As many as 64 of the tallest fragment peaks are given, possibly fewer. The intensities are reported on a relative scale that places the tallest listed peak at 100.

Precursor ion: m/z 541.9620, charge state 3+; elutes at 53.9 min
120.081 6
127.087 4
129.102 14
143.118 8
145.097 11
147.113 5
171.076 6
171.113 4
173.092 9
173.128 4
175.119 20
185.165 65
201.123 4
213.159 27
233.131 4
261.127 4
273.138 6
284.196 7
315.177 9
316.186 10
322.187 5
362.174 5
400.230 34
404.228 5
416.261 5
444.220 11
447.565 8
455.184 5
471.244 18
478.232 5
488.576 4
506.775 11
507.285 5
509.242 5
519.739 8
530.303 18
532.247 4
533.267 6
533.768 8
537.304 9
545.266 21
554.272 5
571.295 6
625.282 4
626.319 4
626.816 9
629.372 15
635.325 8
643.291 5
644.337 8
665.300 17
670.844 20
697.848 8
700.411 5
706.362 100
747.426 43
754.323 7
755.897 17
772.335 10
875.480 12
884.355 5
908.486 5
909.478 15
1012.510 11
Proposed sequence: LVAAQEHQPLHPQR
Assignment confidence: high, 99%
Lower-ranked matches: n/a
Mods: none
Formula: C71H114N24O20
Mass error: +0.0 ppm
Matched intensity: 56%
Cleavages seen: 10 of 13
Ion assignments: 706.362 is y12(2+), 185.165 is a2, 747.426 is y6, 400.230 is y3, 213.159 is b2, 670.844 is y11(2+), 175.119 is y1, 471.244 is y12(3+), 755.897 is y13(2+), 875.480 is y7, 506.775 is y8(2+), 626.816 is y10-NH3(2+), 143.118 is internal VA-CO, 635.325 is y10(2+), 697.848 is y12-NH3(2+), 447.565 is y11(3+), 284.196 is b3, 571.295 is y9(2+), 626.319 is y10-H2O(2+), 171.113 is internal VA

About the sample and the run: Experimental condition: organism: Synechococcus; treatment: cyanophage infection. Protein digestion was performed with trypsin. Instrument = Q Exactive; fragmentation = HCD.